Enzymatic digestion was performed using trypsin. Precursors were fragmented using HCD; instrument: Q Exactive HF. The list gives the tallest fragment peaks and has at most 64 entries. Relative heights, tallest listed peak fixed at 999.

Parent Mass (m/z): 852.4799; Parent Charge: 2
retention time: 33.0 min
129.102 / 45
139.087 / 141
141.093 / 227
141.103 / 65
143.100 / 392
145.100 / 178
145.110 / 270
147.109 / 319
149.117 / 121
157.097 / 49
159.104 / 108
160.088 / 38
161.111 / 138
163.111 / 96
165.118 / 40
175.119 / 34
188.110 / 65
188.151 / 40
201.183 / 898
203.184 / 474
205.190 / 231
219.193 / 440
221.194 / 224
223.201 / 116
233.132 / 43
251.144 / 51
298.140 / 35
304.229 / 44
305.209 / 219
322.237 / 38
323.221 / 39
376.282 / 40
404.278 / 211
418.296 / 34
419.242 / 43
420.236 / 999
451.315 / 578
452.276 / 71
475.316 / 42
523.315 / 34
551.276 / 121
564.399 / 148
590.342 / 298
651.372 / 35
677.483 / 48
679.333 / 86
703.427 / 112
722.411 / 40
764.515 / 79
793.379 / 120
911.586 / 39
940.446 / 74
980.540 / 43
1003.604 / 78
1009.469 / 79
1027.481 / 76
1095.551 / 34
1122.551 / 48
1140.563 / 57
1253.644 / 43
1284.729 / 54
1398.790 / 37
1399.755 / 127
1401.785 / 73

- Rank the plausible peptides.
  (itraq8)-N(deam)MQNFSLLK(itraq8) 0.99

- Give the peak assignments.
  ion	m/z
y1	451.315
y2	564.399
y3	677.483
y4	764.515
y5	911.586
y8	1284.729
b1	420.236
b2	551.276
b3	679.333
b4	793.379
b5	940.446
b6	1027.481
b7	1140.563
b8	1253.644
b6-H2O	1009.469
b7-H2O	1122.551
intact tag	305.209

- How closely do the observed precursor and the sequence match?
  Error -5.0 ppm vs. calculated m/z 852.4842.